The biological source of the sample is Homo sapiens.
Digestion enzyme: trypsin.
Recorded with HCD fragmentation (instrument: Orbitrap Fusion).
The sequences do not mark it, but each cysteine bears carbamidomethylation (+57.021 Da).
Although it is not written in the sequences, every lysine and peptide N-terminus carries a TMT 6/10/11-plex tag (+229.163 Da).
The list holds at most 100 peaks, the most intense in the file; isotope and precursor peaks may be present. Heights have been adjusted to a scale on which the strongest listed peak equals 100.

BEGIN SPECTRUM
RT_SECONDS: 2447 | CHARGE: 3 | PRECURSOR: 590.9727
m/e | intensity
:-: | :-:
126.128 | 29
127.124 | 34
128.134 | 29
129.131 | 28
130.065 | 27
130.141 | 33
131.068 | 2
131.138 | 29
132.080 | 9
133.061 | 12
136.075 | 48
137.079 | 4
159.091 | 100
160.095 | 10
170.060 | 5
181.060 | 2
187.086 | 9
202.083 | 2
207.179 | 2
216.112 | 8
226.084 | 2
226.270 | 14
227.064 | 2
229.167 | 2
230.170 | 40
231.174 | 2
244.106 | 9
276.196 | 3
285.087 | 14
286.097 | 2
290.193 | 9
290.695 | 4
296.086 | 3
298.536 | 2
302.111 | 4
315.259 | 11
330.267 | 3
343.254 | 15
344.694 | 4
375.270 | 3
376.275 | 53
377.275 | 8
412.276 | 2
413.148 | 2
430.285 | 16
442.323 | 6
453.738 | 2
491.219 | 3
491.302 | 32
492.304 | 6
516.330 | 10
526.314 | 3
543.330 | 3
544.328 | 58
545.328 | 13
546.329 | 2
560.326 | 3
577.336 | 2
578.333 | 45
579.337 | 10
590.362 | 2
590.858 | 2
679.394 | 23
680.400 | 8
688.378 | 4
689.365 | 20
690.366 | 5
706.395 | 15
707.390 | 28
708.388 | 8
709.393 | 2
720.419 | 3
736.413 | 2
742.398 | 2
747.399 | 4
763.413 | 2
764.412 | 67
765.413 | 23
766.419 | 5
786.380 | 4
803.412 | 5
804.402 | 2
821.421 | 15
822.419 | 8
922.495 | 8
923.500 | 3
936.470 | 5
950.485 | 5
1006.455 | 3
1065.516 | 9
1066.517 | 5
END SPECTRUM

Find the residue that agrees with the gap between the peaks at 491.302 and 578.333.
It works out to 87.031, which fits serine (S) (residue mass 87.032).

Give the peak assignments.
126.128 tag reporter
127.124 tag reporter
128.134 tag reporter
129.131 tag reporter
130.141 tag reporter
131.138 tag reporter
136.075 imm Y
137.079 imm Y iso1
159.091 imm W
160.095 imm W iso1
202.083 int. SN
216.112 int. GW-CO
230.170 intact tag
231.174 intact tag iso1
244.106 int. GW
302.111 int. WD
315.259 a1
343.254 b1
344.694 y4-H2O++
376.275 y1
377.275 y1 iso1
412.276 b2-H2O
430.285 b2
491.302 y2
492.304 y2 iso1
516.330 a3
526.314 b3-H2O
544.328 b3
545.328 b3 iso1
546.329 b3 iso2
560.326 y3-H2O
578.333 y3
579.337 y3 iso1
679.394 a4
680.400 a4 iso1
688.378 y4-H2O
689.365 y4-NH3
690.366 y4-NH3 iso1
706.395 y4
707.390 b4
708.388 b4 iso1
709.393 b4 iso2
736.413 a5
764.412 b5
765.413 b5 iso1
766.419 b5 iso2
803.412 y5-H2O
821.421 y5
822.419 y5 iso1
922.495 a6
923.500 a6 iso1
950.485 b6
1065.516 b7
1066.517 b7 iso1

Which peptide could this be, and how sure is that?
1. ISNYGWDQSDK, 99%

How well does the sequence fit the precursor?
Error in ppm: -1.5 (calculated m/z 590.9736).